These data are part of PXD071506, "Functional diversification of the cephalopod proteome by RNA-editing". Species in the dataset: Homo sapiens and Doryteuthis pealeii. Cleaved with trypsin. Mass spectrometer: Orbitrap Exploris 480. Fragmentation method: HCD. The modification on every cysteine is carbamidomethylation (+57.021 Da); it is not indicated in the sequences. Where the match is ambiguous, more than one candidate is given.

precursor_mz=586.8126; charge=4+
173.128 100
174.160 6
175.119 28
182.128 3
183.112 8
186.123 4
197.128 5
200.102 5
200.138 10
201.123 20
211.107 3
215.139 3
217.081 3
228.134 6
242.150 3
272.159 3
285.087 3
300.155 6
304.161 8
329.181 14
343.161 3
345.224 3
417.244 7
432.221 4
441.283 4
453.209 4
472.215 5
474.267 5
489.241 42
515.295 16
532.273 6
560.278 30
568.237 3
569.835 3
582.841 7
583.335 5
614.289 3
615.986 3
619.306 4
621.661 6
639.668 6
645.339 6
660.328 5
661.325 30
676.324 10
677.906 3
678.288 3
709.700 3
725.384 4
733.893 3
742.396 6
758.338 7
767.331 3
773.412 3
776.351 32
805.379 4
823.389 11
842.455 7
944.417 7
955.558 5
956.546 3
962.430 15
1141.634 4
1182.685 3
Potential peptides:
  SIQVDGKTIKAQIWDTAGQER (0.99)
Mods: none
Elemental formula: C101H166N30O34
Calculated monoisotopic mass: 2343.2183 Da
Precursor mass error: +1.3 ppm
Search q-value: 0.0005
Observed mass: 2343.221 Da
Order not fixed by the main ion series: S1-I2, D5-I13
Identified fragments:
173.13 → a2
489.24 → y4
776.35 → y7
560.28 → y5
661.33 → y6
175.12 → y1
201.12 → b2
962.43 → y8
329.18 → b3
200.14 → internal KA
304.16 → y2
183.11 → b2-H2O
758.34 → y7-H2O
842.46 → b15^2+
944.42 → y8-H2O
228.13 → internal QV
639.67 → y17^3+
197.13 → internal TI-H2O
472.22 → y4-NH3
200.10 → internal AQ
186.12 → internal GK
432.22 → y3
441.28 → internal IKAQ
242.15 → internal IQ
343.16 → internal QVD
217.08 → internal DT
215.14 → internal TI